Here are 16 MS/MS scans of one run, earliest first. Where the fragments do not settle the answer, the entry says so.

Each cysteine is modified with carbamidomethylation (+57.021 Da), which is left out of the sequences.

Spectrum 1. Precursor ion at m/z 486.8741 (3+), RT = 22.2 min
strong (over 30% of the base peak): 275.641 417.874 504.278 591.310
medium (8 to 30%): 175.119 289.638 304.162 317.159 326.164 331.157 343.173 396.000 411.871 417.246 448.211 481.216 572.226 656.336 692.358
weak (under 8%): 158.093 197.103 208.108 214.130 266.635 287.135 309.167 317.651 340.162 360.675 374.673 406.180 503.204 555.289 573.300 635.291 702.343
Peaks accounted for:
ion	m/z
y1	175.119
y2	304.162
y3	417.246
y4	504.278
y5	591.310
y6	692.358
b2	214.130
b3	343.173
b4	503.204
y1-NH3	158.093
y2-NH3	287.135
y5-H2O	573.300
b2-NH3	197.103
b5-H3PO4	572.226
Interpretation: GRECS[Phospho]PTSSLER
Confidence in the match: very strong
Share of listed intensity explained: 46%
Protein's organism: Homo sapiens
Observed mass: 1457.600 Da

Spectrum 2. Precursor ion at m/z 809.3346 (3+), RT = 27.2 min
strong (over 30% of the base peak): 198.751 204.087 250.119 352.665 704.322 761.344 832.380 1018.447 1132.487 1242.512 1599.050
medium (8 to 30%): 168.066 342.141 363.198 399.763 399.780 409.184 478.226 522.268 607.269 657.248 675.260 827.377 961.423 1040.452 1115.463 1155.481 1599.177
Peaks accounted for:
ion	m/z
y3	363.198
y4	478.226
y5	607.269
y6	704.322
y6 2+	352.665
y7	761.344
y8	832.380
y9	961.423
y10	1018.447
y11	1132.487
b8	675.260
y11-NH3	1115.463
y17-H3PO4 2+	827.377
b5-H2O	342.141
b8-H2O	657.248
Interpretation: SGGGTGEEPGS[Phospho]QGLNGEAGPEDSTR
Confidence in the match: strong
Share of listed intensity explained: 62%
Protein's organism: Homo sapiens
Observed mass: 2424.982 Da

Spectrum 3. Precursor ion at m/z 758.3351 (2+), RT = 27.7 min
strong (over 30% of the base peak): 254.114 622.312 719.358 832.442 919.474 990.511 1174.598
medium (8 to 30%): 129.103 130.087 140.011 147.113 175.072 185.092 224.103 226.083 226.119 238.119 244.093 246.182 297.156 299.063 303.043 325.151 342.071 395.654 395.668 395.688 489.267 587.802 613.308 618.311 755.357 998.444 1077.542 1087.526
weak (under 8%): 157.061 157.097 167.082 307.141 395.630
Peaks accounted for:
ion	m/z
y1	147.113
y2	246.182
y4	489.267
y5	618.311
y6	719.358
y7	832.442
y8	919.474
y9	990.511
y10	1077.542
y11	1174.598
y11 2+	587.802
b2	175.072
b3	342.071
y1-H2O	129.103
y1-NH3	130.087
y12-H3PO4 2+	622.312
b2-H2O	157.061
b3-H3PO4	244.093
PS-CO internal	157.097
PS-H2O internal	167.082
PS internal	185.092
Interpretation: SSS[Phospho]PSASLTENEVK
Confidence in the match: very strong
Share of listed intensity explained: 68%
Protein's organism: Homo sapiens
Observed mass: 1514.656 Da

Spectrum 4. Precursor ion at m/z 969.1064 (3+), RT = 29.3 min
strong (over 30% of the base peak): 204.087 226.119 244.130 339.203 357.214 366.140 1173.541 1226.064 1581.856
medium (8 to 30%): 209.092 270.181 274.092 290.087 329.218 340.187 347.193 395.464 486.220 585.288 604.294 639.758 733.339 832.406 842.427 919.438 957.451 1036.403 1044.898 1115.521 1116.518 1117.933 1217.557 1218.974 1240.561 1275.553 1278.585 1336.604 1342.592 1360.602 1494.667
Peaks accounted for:
ion	m/z
y3	347.193
y5	604.294
y6	733.339
y7	832.406
y8	919.438
b2	244.130
b3	357.214
b8	842.427
y10-H3PO4	1116.518
y11-H3PO4	1173.541
y12-H3PO4	1336.604
y14-H3PO4	1494.667
y23-H3PO4 2+	1226.064
b2-H2O	226.119
b3-H2O	339.203
b3-NH3	340.187
a3	329.218
VEQE internal	486.220
PSTAEV internal	585.288
Interpretation: DKLPSTAEVKEDSAYGS[Phospho]QSVEQEAEK
Confidence in the match: strong
Close rivals: DKLPSTAEVKEDSAYGSQS[Phospho]VEQEAEK - very weak
Share of listed intensity explained: 56%
Protein's organism: Homo sapiens
Observed mass: 2904.297 Da

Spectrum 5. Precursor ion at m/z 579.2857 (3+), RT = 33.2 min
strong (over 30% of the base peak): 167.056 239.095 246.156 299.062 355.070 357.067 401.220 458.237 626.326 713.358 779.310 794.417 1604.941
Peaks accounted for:
ion	m/z
y2	246.156
y4	458.237
y6	626.326
y7	713.358
b7-H2O	779.310
Interpretation: RALSS[Phospho]DSILSPAPDAR
Confidence in the match: weak
Close rivals: RALS[Phospho]SDSILSPAPDAR - very weak; RALSSDS[Phospho]ILSPAPDAR - very weak
Protein's organism: Homo sapiens
Observed mass: 1734.835 Da

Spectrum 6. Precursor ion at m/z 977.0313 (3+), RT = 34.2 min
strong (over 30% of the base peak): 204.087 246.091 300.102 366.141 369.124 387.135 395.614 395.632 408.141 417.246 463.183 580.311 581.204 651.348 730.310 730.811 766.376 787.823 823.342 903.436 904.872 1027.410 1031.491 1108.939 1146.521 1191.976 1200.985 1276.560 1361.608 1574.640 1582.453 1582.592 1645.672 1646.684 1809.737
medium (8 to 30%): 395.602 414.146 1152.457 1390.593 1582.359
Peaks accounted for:
ion	m/z
y3	417.246
y4	580.311
y5	651.348
y6	766.376
y7	903.436
y8	1031.491
y9	1146.521
y11	1390.593
y12-H3PO4 2+	730.310
y13-H3PO4	1574.640
y13-H3PO4 2+	787.823
y14-H3PO4	1645.672
y14-H3PO4 2+	823.342
y15-H3PO4 2+	904.872
b3-H2O	300.102
b4-H2O	414.146
MN internal	246.091
YDE internal	408.141
PSYD internal	463.183
y12-H3PO4 2+ iso1	730.811
y14-H3PO4 iso1	1646.684
Interpretation: EGMNPSYDEYADS[Phospho]DEDQHDAYLER
Confidence in the match: very strong
Share of listed intensity explained: 56%
Protein's organism: Homo sapiens
Observed mass: 2928.072 Da

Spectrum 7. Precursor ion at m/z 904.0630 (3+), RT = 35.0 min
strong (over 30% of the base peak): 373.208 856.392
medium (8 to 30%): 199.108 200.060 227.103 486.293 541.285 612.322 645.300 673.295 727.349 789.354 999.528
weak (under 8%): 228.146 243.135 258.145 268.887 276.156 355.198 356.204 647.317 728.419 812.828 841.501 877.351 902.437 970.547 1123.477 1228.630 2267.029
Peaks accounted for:
ion	m/z
y2	276.156
y3	373.208
y4	486.293
y6	728.419
y7	841.501
y8	970.547
y10	1228.630
b2	228.146
b3	356.204
b5	541.285
b6	612.322
b7	727.349
b8	856.392
y2-H2O	258.145
y3-H2O	355.198
PE-CO internal	199.108
PE internal	227.103
EI internal	243.135
Interpretation: RAQGQADESS[Phospho]ENEEEEIELIPEK
Confidence in the match: weak
Close rivals: RAQGQADES[Phospho]SENEEEEIELIPEK - weak
Protein's organism: Homo sapiens
Observed mass: 2709.167 Da

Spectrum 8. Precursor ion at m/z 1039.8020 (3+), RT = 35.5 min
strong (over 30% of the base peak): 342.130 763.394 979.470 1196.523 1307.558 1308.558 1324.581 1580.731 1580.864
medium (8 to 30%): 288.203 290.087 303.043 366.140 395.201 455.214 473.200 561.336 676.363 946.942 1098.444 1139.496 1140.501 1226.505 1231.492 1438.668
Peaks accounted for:
ion	m/z
y2	288.203
y5	561.336
y6	676.363
y7	763.394
y9	979.470
y10	1139.496
y11	1196.523
y12	1324.581
b4	473.200
b10	1098.444
b11	1226.505
y12-NH3	1307.558
PED internal	342.130
PEDL internal	455.214
y12-NH3 iso1	1308.558
Interpretation: QEQSPNANNDQPEDLIQGCSESDSSVLR
Confidence in the match: strong
Share of listed intensity explained: 69%
Protein's organism: Homo sapiens
Observed mass: 3116.384 Da

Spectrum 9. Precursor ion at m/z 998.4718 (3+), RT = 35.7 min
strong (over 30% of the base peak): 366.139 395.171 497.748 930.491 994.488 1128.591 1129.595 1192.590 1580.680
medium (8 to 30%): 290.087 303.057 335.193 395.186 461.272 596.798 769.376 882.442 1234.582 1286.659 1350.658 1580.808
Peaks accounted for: nothing assigned
Interpretation: none found
Observed mass: 2992.394 Da

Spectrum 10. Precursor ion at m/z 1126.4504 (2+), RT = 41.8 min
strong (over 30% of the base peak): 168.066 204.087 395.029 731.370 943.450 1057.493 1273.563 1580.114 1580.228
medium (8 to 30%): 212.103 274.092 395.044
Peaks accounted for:
ion	m/z
y7	731.370
y9	943.450
y10	1057.493
y12	1273.563
PN internal	212.103
Interpretation: [Gln->pyro-Glu]-QCSS[Phospho]EPNITDNPDGLEEGAR
Confidence in the match: weak
Close rivals: [Gln->pyro-Glu]-QCS[Phospho]SEPNITDNPDGLEEGAR - very weak
Observed mass: 2250.886 Da

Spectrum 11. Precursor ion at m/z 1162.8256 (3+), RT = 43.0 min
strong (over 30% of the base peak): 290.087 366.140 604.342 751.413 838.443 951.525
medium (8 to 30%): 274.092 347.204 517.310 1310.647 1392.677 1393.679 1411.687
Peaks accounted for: nothing assigned
Interpretation: unknown
Observed mass: 3485.455 Da

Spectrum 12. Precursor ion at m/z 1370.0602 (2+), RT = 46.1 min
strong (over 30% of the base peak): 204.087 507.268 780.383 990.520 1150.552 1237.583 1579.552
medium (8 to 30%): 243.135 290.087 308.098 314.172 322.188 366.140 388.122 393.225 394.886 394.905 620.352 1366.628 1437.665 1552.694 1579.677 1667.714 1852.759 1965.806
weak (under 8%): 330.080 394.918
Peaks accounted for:
ion	m/z
y2	322.188
y3	393.225
y4	507.268
y5	620.352
y6	780.383
y8	990.520
y9	1150.552
y10	1237.583
y11	1366.628
y12	1437.665
y13	1552.694
y14	1667.714
b2	243.135
b3	314.172
y17-H3PO4	1965.806
Interpretation: LEAAGSFNS[Phospho]DDDAESCPICLNAFR
Confidence in the match: moderate
Close rivals: LEAAGS[Phospho]FNSDDDAESCPICLNAFR - very weak
Protein's organism: Homo sapiens
Observed mass: 2738.106 Da

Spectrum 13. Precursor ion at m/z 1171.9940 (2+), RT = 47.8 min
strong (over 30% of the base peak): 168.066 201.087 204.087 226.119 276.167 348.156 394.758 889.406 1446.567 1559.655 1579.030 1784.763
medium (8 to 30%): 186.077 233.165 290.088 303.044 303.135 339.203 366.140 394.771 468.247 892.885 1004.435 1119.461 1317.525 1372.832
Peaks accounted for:
ion	m/z
y2	276.167
y7	889.406
y8	1004.435
y9	1119.461
b2	201.087
b3	348.156
y11-H3PO4	1317.525
y12-H3PO4	1446.567
y13-H3PO4	1559.655
y15-H3PO4	1784.763
y15-H3PO4 2+	892.885
PQ internal	226.119
IPQ internal	339.203
PQLE internal	468.247
Interpretation: AEFIPQLES[Phospho]EDDTSYFDTR
Confidence in the match: very strong
Share of listed intensity explained: 62%
Observed mass: 2341.973 Da

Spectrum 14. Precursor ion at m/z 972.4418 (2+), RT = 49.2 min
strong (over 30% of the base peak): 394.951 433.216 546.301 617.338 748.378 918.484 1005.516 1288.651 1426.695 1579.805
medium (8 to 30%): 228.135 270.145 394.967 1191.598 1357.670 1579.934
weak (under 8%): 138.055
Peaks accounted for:
ion	m/z
y4	433.216
y5	546.301
y6	617.338
y7	748.378
y9	918.484
y10	1005.516
y11	1191.598
y12	1288.651
y13-H3PO4	1357.670
b3-H2O	270.145
LN internal	228.135
Interpretation: SSLNSS[Phospho]PWSGLMALGNSR
Confidence in the match: strong
Share of listed intensity explained: 73%
Protein's organism: Homo sapiens
Observed mass: 1942.869 Da

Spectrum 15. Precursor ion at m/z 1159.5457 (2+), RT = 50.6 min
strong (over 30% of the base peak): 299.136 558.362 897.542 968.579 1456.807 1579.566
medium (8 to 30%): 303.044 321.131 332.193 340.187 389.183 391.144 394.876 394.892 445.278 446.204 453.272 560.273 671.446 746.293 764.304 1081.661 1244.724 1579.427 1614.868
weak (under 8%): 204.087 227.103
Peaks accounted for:
ion	m/z
y3	332.193
y4	445.278
y5	558.362
y6	671.446
y8	897.542
y9	968.579
y10	1081.661
y11	1244.724
y13	1456.807
y15	1614.868
b3-H3PO4	299.136
b4-H3PO4	446.204
b7-H3PO4	764.304
PE internal	227.103
PEI internal	340.187
PEIL internal	453.272
PDYIA internal	560.273
Interpretation: T[Phospho]NTFCGTPDYIAPEILLGQK
Confidence in the match: weak
Close rivals: TNT[Phospho]FCGTPDYIAPEILLGQK - weak; TNTFCGT[Phospho]PDYIAPEILLGQK - very weak
Protein's organism: Homo sapiens
Observed mass: 2317.077 Da

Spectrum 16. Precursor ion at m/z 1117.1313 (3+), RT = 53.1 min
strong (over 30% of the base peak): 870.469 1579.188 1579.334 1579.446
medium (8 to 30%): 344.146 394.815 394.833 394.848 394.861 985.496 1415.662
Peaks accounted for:
ion	m/z
y8	870.469
y9	985.496
y13	1415.662
b3	344.146
Interpretation: DDIY[Phospho]VSDVEDDGDDTSLDSDLDPEELAGVR
Confidence in the match: very weak
Close rivals: DDIYVS[Phospho]DVEDDGDDTSLDSDLDPEELAGVR - very weak; DDIYVSDVEDDGDDTS[Phospho]LDSDLDPEELAGVR - very weak
Observed mass: 3348.372 Da

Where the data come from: The sample comes from Homo sapiens. HA-RelA U2OS lysates; anti-HA magnetic bead IP, RapiGest elution, trypsin digestion, TiO2 phosphopeptide enrichment; nanoLC C18 80 min gradient on Q Exactive HF, DDA top 10. Sample conditions: strain: U2OS; material: cells; genotype: stable HA-RelA expression; treatment: etoposide; dose: 50 µM; time: 30 min; medium: DMEM with 10% FBS; extract: anti-HA RelA immunoprecipitation, TiO2 phosphopeptide enrichment. enzyme=trypsin. Precursors were fragmented using HCD; instrument: Q Exactive HF.